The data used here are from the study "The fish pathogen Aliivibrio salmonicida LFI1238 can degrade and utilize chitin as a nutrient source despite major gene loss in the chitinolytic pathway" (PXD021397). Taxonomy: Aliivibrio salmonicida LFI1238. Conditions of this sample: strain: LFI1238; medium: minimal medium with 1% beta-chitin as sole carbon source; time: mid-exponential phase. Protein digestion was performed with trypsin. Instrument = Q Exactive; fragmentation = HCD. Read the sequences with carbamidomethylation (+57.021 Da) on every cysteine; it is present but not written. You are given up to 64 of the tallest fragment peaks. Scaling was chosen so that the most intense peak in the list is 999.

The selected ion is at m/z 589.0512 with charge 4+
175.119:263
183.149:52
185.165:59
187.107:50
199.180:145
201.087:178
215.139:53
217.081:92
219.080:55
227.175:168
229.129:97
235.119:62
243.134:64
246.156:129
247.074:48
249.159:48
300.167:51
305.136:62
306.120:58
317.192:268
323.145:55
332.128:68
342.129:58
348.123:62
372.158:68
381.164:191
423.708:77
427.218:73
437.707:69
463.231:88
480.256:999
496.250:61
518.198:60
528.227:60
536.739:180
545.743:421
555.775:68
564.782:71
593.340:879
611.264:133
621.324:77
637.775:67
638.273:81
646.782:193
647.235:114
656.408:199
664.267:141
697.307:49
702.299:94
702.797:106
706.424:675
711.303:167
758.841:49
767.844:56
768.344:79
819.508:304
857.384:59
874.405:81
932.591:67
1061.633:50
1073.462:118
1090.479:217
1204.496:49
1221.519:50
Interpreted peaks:
y1 175.119
y2 246.156
y3 317.192
y4 480.256
y5 593.340
y6 706.424
y7 819.508
y8 932.591
y9 1061.633
b3 323.145
b6 664.267
b7(2+) 381.164
b8 874.405
b8(2+) 437.707
b10 1090.479
b10(2+) 545.743
b11 1221.519
b11(2+) 611.264
b12(2+) 646.782
b13(2+) 711.303
b14(2+) 767.844
y2-NH3 229.129
y3-NH3 300.167
y4-NH3 463.231
b3-H2O 305.136
b3-NH3 306.120
b5-NH3 518.198
b6-NH3 647.235
b7-H2O(2+) 372.158
b8-NH3 857.384
b10-H2O(2+) 536.739
b11-NH3 1204.496
b12-H2O(2+) 637.775
b12-NH3(2+) 638.273
b13-H2O(2+) 702.299
b13-NH3(2+) 702.797
b14-H2O(2+) 758.841
internal LL-CO 199.180
internal AE 201.087
internal LT 215.139
internal TD 217.081
internal DM-CO 219.080
internal LL 227.175
internal HP 235.119
internal EL 243.134
internal DM 247.074
internal MAE 332.128
internal PDE 342.129
internal TDM 348.123
internal PLTD 427.218
b14(2+) M+1 768.344
Peptide matches: {"QGHPDEPLTDMAELLLLYAAR": "99%"}
Mods: none; Chemical formula: C104H165N27O33S; Mass error: -1.1 ppm; Share of listed intensity explained: 89%; Backbone bonds with an ion: 15 of 20; Protein match: Thymidylate kinase (tmk, B6EJ04)